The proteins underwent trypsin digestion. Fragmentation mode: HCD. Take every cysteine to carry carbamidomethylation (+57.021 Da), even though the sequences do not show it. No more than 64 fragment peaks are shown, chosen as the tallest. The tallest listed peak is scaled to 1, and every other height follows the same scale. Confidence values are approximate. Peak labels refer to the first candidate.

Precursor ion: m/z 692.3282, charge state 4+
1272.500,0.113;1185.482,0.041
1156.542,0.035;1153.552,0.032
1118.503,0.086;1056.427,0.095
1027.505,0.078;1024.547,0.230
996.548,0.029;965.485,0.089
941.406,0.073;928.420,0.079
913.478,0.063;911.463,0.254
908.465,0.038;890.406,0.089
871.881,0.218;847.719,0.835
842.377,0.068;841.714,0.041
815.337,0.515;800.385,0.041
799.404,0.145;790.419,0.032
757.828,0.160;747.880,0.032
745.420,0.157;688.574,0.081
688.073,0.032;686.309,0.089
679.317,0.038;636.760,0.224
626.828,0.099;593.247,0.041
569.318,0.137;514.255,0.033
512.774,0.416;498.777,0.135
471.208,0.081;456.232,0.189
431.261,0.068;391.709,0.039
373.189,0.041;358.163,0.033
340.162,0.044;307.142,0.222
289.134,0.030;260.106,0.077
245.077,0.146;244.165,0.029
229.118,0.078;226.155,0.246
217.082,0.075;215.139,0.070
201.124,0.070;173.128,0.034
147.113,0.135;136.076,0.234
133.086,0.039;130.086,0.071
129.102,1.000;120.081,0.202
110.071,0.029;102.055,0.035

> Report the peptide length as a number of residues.
Residues: 23.

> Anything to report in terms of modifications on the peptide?
No, there is none to report.

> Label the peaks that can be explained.
129.102 [y1-H2O], 847.719 [y21^3+], 815.337 [y13^2+], 512.774 [b9^2+], 911.463 [b8], 226.155 [b2], 1024.547 [b9], 636.760 [y10^2+], 307.142 [y2], 871.881 [y14^2+], 120.081 [imm(F)], 456.232 [b8^2+], 757.828 [y12^2+], 245.077 [int(DE)], 569.318 [b10^2+], 147.113 [y1], 1272.500 [y10], 626.828 [b11^2+], 1056.427 [y8], 686.309 [int(PRSESE)], 890.406 [y22^3+], 471.208 [y7^2+], 928.420 [y15^2+], 229.118 [int(ID)], 217.082 [int(SE)], 941.406 [y7], 130.086 [y1-NH3], 201.124 [int(LS)], 340.162 [y5^2+], 593.247 [y9^2+], 1185.482 [y9], 391.709 [b7^2+], 679.317 [y5], 102.055 [imm(E)], 173.128 [int(LS-CO)], 358.163 [int(IDE)], 688.073 [prec-NH3^4+], 747.880 [b13^2+], 289.134 [y2-H2O], 996.548 [a9]

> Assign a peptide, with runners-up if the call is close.
PKPRSESELIDELSEDFDRSECK, 0.99

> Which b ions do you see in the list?
b2, b7, b8, b9, b10, b11 and b13.

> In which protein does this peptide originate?
Calpastatin (CAST, P20810), residues 360 to 382.

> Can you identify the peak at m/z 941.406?
That's y7 at m/z 941.406, in other words the last 7 residues (FDRSECK), charge 1+.